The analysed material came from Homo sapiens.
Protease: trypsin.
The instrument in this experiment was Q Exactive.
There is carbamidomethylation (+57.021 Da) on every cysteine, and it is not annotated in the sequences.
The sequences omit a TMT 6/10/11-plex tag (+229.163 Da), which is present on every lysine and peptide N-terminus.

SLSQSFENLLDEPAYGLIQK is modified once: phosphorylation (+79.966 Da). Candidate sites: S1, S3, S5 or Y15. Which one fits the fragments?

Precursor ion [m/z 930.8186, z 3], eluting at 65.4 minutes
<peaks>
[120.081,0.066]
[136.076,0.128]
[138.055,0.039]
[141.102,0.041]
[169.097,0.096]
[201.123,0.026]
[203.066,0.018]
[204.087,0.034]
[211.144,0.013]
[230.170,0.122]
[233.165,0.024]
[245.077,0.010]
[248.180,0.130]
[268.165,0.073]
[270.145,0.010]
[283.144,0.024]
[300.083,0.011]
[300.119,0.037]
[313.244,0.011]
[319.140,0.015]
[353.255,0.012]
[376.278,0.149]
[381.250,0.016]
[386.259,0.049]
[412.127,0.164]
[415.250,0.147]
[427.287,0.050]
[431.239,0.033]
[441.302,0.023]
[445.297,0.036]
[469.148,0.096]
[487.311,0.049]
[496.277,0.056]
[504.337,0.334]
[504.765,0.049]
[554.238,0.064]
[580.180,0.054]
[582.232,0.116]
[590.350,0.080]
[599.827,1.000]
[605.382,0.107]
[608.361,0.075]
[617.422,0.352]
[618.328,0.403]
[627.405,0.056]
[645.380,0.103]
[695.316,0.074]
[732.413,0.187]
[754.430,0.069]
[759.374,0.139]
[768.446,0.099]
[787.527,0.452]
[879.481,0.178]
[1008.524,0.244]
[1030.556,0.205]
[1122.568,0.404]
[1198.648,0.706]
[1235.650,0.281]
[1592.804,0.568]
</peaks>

Placement on Y15 fits y(8)++ at 599.827, y(8) at 1198.648 and b(12) at 1592.804; placement on S5 does not. A modification at Y15 accounts for y(8)++ at 599.827, y(8) at 1198.648 and b(12) at 1592.804, whereas one at S3 does not. The ion evidence from y(8)++ at 599.827, y(8) at 1198.648 and b(12) at 1592.804 matches a modified Y15 and not a modification on S1. The modification lies on Y15, hence SLSQSFENLLDEPAY[Phospho]GLIQK.

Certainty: 99%
Identified fragments: {"120.081": "imm. F", "136.076": "imm. Y", "141.102": "int(PA-CO)", "169.097": "int(PA)", "201.123": "int(LS)", "230.170": "tag ion", "245.077": "int(DE)", "376.278": "y(1)", "412.127": "int(PAY[Phospho])", "469.148": "int(PAY[Phospho]G)", "487.311": "y(2)-NH3", "504.337": "y(2)", "582.232": "int(PAY[Phospho]GL)", "599.827": "y(8)++", "617.422": "y(3)", "645.380": "b(4)", "695.316": "int(PAY[Phospho]GLI)", "732.413": "b(5)", "787.527": "y(5)", "879.481": "b(6)", "1008.524": "b(7)", "1030.556": "y(6)", "1122.568": "b(8)", "1198.648": "y(8)", "1235.650": "b(9)", "1592.804": "b(12)"}